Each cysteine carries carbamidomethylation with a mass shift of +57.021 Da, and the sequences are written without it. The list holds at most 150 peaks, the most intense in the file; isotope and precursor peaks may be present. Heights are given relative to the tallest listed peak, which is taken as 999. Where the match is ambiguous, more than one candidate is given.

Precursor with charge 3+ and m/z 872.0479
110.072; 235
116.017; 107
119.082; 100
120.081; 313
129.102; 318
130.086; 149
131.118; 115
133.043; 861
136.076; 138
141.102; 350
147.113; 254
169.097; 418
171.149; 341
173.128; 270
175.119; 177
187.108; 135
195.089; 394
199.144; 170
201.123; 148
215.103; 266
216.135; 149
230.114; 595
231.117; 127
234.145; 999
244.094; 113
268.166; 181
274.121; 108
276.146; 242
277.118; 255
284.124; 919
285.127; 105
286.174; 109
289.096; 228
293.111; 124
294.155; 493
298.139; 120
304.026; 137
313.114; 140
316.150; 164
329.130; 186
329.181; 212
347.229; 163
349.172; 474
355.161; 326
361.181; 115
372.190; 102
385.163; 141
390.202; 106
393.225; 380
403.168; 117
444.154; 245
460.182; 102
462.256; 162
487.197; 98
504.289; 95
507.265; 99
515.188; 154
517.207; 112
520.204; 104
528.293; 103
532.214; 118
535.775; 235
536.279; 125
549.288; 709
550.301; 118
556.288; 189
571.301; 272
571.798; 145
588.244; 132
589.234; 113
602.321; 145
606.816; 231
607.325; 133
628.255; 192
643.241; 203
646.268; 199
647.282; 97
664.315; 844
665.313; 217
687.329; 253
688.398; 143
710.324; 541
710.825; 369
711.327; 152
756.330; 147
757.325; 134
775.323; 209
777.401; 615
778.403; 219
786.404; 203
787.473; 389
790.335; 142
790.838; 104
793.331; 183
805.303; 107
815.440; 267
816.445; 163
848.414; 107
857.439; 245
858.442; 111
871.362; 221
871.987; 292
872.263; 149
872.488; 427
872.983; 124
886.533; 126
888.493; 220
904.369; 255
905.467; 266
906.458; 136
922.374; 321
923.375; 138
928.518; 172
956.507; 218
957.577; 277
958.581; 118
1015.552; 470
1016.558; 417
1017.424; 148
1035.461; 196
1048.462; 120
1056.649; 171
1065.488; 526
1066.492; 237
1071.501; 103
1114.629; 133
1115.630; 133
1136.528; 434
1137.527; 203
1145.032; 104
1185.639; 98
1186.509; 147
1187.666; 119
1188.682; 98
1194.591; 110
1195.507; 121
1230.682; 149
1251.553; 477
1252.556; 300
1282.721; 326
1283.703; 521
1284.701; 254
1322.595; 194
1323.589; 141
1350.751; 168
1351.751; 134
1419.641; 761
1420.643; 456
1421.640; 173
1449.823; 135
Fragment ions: y1+ +K at 147.113; y2+ +S at 234.145; y3+ +D at 349.172; y4+ +L at 462.256; y5+ +S at 549.288; y6+ +D at 664.315; y7+ +I at 777.401; y9+ +CQ at 1065.488; y10+ +A at 1136.528; y11+ +D at 1251.553; y12+ +A at 1322.595; y13+ +P at 1419.641; y13++ at 710.324; y14++ +C at 790.335; b2+ +VD at 215.103; b3+ +T at 316.150; b7+ at 646.268; b8+ +F at 793.331; b9+ +E at 922.374; b10+ +L at 1035.461; y1-H2O+ at 129.102; y1-NH3+ at 130.086; y2-H2O+ at 216.135; y6-NH3+ at 647.282; y9-NH3+ at 1048.462; b3-H2O+ at 298.139; b7-H2O+ at 628.255; b8-H2O+ at 775.323; b9-H2O+ at 904.369; a2+ at 187.108; internal-N(deam)GA at 244.094; internal-PAD at 284.124; internal-CPA at 329.130; internal-PADA at 355.161; internal-FEL-H2O at 372.190; internal-FEL at 390.202; internal-CPAD at 444.154; internal-PADAC at 515.188; internal-CQID at 517.207; immonium F at 120.081; immonium C(cam) at 133.043; internal-PAD 13C at 285.127; y6+ 13C at 665.313; y13++ 13C at 710.825; y13++ 13C2 at 711.327; y7+ 13C at 778.403; y14++ 13C at 790.838; b9+ 13C at 923.375; y9+ 13C at 1066.492; y10+ 13C at 1137.527; y11+ 13C at 1252.556; y12+ 13C at 1323.589; y13+ 13C at 1420.643; y13+ 13C2 at 1421.640
Proposed peptide: VDTSN(deam)GAFELCPADACQIDSLDSK - good
PTMs: deamidation on N5
Elemental formula: C107H168N28O44S2
Theoretical neutral mass: 2613.1211 Da
Precursor mass error: +0.3 ppm
Neutral mass: 2613.122 Da
Order taken from the database: V1-D2, S4-A7, C16-Q17

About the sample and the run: Taxonomy: Helicobacter cinaedi CCUG 18818 = ATCC BAA-847. The proteins were cleaved with trypsin. Source instrument: Q Exactive HF.